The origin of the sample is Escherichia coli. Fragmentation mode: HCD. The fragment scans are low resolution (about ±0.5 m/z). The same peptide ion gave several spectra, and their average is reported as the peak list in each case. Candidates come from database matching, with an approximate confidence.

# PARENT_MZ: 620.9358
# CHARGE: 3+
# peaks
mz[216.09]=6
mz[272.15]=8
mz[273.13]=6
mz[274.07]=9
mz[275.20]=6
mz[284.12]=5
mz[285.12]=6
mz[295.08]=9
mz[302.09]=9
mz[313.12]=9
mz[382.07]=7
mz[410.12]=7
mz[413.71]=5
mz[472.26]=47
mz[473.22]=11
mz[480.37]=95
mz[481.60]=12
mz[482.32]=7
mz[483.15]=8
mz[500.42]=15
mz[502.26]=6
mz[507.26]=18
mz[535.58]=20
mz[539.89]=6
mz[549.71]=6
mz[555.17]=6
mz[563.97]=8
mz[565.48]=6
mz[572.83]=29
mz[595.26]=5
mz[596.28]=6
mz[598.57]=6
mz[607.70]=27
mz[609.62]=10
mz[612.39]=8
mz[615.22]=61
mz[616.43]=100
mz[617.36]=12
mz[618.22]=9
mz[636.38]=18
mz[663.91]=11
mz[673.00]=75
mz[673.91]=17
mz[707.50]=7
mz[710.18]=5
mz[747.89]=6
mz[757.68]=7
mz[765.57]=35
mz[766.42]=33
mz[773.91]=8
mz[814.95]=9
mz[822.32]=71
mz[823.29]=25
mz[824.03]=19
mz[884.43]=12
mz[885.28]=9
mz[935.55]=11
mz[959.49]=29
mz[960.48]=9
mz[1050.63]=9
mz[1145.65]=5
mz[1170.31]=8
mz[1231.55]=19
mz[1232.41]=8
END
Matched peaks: 507.26 (y5); 636.38 (y6 +E); 822.32 (y8 +GE); 959.49 (y9 +H); 480.37 (y9++); 572.83 (y11++ +GQ); 1231.55 (y12 +S); 616.43 (y12++); 673.00 (y13++ +L); 216.09 (b2 +QS); 563.97 (y11-H2O++); 663.91 (y13-H2O++); 313.12 (b3-H2O); 612.39 (b5-H2O); 884.43 (b8-H2O); 539.89 (b10-H2O++); 765.57 (y7 or y14++); 615.22 (precursor-H2O+++); 823.29 (y8 13C); 960.48 (y9 13C); 1232.41 (y12 13C)
Suggested sequence: QSN[Deamidated]WLSGQHGEEGGSMR (prob. 99%)
Elemental formula: C75H113N25O29S | Share of listed intensity explained: 59% | Protein match: Uncharacterized protein YjeI (yjeI, P0AF70) | Residues: 53-69 | Protein's organism: Escherichia coli | Stretches of unproven order: Q1-S2, N3-W4, G7-Q8, G10-E11, G13-R17